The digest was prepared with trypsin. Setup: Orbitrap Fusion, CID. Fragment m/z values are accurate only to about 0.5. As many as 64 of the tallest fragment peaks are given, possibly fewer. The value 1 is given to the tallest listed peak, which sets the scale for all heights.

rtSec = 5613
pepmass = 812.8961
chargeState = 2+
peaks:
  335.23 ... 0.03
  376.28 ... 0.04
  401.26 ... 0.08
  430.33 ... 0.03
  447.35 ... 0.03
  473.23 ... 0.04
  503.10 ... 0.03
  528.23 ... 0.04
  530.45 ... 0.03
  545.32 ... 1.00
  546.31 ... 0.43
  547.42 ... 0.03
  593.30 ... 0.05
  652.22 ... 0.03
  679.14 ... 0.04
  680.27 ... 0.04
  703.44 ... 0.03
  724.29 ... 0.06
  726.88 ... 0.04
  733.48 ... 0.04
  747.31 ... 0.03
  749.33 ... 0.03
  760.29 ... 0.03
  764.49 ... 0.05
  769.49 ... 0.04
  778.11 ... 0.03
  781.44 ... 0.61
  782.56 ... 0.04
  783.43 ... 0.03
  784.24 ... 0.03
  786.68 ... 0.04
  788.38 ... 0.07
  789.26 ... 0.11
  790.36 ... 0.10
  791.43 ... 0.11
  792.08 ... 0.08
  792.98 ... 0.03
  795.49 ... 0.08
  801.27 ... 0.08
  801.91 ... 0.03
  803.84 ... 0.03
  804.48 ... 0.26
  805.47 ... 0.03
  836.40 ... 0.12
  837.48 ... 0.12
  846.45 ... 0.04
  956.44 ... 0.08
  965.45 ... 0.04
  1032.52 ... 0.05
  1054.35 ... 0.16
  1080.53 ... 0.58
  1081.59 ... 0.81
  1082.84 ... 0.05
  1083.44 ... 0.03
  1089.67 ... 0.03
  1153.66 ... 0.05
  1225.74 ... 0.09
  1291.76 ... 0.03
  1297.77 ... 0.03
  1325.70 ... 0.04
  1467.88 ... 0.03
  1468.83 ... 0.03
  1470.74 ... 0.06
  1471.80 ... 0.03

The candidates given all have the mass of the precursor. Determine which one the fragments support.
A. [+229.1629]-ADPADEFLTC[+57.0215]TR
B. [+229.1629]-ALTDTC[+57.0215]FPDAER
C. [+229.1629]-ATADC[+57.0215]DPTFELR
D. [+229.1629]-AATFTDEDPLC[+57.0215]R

D, [+229.1629]-AATFTDEDPLC[+57.0215]R. The b and y ions that match come to 0 for A, 1 for B, 1 for C and 8 for D.

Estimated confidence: probable, 95%
Ion assignments: 335.23 y2, 430.33 y3-H2O, 473.23 b3, 528.23 y4-NH3, 545.32 y4, 546.31 y4 isotope, 703.44 b5-H2O, 789.26 y6, 803.84 prec-H2O++, 836.40 b6, 965.45 b7, 1080.53 b8